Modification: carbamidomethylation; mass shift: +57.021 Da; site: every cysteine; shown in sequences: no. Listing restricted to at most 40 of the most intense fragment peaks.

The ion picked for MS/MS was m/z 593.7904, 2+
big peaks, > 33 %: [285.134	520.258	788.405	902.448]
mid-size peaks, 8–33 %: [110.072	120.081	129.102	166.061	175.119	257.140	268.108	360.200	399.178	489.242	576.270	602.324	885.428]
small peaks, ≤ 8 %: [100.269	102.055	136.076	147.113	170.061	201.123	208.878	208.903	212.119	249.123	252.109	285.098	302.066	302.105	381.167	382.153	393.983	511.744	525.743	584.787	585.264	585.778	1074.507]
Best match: FHNWLENAR
Match confidence: near certain
Next best: nothing close
PTMs: none
Monoisotopic mass: 1185.5679 Da
Error: -1.4 ppm
Matched intensity: 76%
Backbone bonds with an ion: 7 of 8
Precursor neutral mass: 1185.566 Da
Residues whose order the peaks leave open: N7-A8
Ions assigned:
285.134,b_2
902.448,y_7
788.405,y_6
520.258,y_8^2
602.324,y_5
257.140,a_2
399.178,b_3
110.072,imm(H)
120.081,imm(F)
489.242,y_4
175.119,y_1
885.428,y_7-NH3
360.200,y_3
252.109,int(HN)
511.744,y_8-NH3^2
381.167,b_3-H2O
382.153,b_3-NH3
584.787,parent-H2O^2
102.055,imm(E)

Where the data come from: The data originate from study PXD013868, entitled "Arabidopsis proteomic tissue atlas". Sample organism: Arabidopsis thaliana. Experimental condition: strain: Columbia-0; genotype: wild type. Digestion was done with trypsin. The instrument was Q Exactive HF, and the fragmentation method was HCD.